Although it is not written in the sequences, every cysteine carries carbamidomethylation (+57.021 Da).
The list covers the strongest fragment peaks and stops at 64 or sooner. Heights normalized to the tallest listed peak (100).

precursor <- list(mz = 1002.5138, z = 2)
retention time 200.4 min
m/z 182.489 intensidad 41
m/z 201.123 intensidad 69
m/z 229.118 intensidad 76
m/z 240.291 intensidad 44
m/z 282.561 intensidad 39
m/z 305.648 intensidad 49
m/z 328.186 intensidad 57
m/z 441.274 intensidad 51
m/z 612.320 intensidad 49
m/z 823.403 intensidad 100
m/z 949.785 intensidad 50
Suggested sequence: VVELPKTDEGLGFNIMGGK, probability 0.60
Observed mass: 2003.013 Da
Annotation: 328.186 -> b(3)+ | 441.274 -> b(4)+ | 823.403 -> y(8)+

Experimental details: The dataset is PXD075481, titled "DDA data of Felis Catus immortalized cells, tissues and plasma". The material is from Felis catus. Proteins were proteolysed with trypsin. Measured on Q Exactive HF (HCD).